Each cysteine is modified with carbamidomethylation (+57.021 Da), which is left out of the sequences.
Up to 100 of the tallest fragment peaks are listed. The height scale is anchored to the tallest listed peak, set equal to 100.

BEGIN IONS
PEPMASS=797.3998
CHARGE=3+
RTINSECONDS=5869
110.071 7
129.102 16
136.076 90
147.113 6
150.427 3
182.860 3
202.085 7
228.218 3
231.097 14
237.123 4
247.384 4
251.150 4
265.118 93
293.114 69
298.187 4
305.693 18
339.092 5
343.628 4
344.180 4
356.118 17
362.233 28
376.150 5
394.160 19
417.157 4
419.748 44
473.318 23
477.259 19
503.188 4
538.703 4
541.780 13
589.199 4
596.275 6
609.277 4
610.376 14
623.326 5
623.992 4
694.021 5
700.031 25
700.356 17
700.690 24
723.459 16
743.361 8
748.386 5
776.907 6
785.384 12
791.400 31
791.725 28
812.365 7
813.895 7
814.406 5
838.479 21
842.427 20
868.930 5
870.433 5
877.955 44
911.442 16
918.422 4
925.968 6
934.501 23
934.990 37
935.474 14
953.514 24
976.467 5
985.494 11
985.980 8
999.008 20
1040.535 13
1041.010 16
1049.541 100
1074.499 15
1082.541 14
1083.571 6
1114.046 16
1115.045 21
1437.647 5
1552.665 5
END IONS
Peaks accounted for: 147.113: y1, 473.318: y4, 610.376: y5, 305.693: y5 2+, 723.459: y6, 362.233: y6 2+, 838.479: y7, 419.748: y7 2+, 953.514: y8, 477.259: y8 2+, 1082.541: y9, 541.780: y9 2+, 776.907: y13 2+, 842.427: y14 2+, 877.955: y15 2+, 934.501: y16 2+, 999.008: y17 2+, 1049.541: y18 2+, 1114.046: y19 2+, 293.114: b2, 394.160: b3, 1437.647: b12, 1552.665: b13, 129.102: y1-H2O, 868.930: y15-H2O 2+, 925.968: y16-NH3 2+, 1040.535: y18-H2O 2+, 1041.010: y18-NH3 2+, 376.150: b3-H2O, 976.467: b8-H2O, 596.275: b10-H2O 2+, 265.118: a2, 791.400: precursor-H2O 3+, 791.725: precursor-NH3 3+, 231.097: internal ET, 251.150: internal IH, 344.180: internal TEL, 110.071: imm(H), 136.076: imm(Y)
Assignment: YETELAMRQSVEN[Deamidated]DIHGLRK, confident, 99%
Modified residues: deamidation on N13 | Error: +3.3 ppm | Intensity explained: 73% | From protein: Keratin, type I cytoskeletal 18 (KRT18, P05783) | Measured neutral mass: 2389.178 Da

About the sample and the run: The origin of the sample is Homo sapiens. Proteolysis was carried out with trypsin. Which fragmentation method? HCD.